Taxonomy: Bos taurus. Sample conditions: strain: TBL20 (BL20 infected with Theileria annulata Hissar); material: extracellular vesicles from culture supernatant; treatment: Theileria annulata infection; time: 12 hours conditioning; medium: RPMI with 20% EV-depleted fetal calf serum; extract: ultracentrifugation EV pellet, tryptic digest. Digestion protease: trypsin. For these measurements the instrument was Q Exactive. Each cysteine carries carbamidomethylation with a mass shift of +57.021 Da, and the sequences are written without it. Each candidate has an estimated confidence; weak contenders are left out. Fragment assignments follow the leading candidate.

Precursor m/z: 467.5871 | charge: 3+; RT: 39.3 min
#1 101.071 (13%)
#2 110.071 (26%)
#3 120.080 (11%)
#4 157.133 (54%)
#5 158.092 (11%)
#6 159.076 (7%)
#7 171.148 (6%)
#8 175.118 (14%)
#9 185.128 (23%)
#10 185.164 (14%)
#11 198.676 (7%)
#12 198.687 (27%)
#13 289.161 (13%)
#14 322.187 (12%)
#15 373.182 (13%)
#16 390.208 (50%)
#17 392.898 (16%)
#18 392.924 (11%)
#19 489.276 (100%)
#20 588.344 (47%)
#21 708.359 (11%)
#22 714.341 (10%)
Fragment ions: 175.118: y1 +R, 289.161: y3 +GG, 390.208: y4 +T, 489.276: y5 +V, 588.344: y6 +V, 185.128: b2 +AI, 714.341: b8, 158.092: y1-NH3, 373.182: y4-NH3, 157.133: a2, 159.076: internal-TG
Best match: AIADTGANVVVTGGR
Reliability: 99%
Lower-ranked matches: none
Modifications: none; Elemental formula: C58H101N19O21; Precursor mass error: -1.8 ppm; Bonds covered: 7 of 14; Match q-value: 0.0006; Protein match: T-complex protein 1 subunit theta (CCT8, Q3ZCI9); Organism: Bos taurus; Measured neutral mass: 1399.739 Da; Order not fixed by the main ion series: A1-I2, A3-N8